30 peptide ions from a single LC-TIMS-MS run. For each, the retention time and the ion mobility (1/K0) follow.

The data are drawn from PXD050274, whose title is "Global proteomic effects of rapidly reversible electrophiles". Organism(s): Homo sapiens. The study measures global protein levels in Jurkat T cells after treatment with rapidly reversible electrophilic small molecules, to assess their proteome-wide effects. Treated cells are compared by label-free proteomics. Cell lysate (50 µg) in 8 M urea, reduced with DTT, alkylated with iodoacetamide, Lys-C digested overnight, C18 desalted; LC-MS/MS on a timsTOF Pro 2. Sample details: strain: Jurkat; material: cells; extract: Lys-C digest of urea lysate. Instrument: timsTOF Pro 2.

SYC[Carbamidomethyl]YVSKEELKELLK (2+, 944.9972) RT 33.0 min; 1/K0 = 1.205
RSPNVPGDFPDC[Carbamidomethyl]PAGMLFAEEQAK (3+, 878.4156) RT 38.5 min; 1/K0 = 0.966
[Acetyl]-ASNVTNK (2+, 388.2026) RT 15.4 min; 1/K0 = 0.722
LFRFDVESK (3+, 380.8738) RT 29.3 min; 1/K0 = 0.714
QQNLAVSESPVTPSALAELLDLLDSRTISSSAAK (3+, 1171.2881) RT 54.8 min; 1/K0 = 1.203
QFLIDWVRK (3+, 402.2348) RT 36.4 min; 1/K0 = 0.724
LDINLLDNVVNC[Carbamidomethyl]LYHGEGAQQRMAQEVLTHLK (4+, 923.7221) RT 51.4 min; 1/K0 = 1.097
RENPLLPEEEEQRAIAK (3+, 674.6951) RT 25.0 min; 1/K0 = 0.934
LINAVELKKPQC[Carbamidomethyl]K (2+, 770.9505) RT 21.5 min; 1/K0 = 1.071
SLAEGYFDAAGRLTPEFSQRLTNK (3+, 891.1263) RT 37.8 min; 1/K0 = 1.091
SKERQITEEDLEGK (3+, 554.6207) RT 18.7 min; 1/K0 = 0.786
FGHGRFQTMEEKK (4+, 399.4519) RT 16.5 min; 1/K0 = 0.719
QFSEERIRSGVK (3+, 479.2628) RT 18.5 min; 1/K0 = 0.760
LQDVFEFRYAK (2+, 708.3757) RT 33.1 min; 1/K0 = 1.016
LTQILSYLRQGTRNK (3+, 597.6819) RT 30.6 min; 1/K0 = 0.855
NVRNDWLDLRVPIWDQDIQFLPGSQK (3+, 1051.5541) RT 47.4 min; 1/K0 = 1.039
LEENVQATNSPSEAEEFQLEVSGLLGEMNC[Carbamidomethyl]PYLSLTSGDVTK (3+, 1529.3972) RT 55.1 min; 1/K0 = 1.237
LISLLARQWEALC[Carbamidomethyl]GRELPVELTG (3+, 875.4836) RT 47.5 min; 1/K0 = 0.972
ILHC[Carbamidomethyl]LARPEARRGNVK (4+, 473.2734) RT 15.7 min; 1/K0 = 0.781
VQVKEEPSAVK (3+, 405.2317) RT 16.3 min; 1/K0 = 0.779
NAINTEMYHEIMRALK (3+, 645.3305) RT 38.0 min; 1/K0 = 0.894
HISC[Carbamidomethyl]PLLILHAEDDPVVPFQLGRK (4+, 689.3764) RT 39.5 min; 1/K0 = 0.974
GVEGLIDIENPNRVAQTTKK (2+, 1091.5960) RT 29.7 min; 1/K0 = 1.242
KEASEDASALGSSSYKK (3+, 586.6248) RT 16.4 min; 1/K0 = 0.874
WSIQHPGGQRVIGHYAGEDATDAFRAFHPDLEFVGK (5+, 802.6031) RT 36.9 min; 1/K0 = 1.005
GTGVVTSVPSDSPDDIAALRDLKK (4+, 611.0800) RT 31.8 min; 1/K0 = 0.832
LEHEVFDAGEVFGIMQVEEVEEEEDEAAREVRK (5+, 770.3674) RT 43.9 min; 1/K0 = 0.963
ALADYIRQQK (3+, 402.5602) RT 25.0 min; 1/K0 = 0.733
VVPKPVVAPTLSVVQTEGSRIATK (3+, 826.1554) RT 30.0 min; 1/K0 = 1.143
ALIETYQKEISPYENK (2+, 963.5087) RT 30.2 min; 1/K0 = 1.178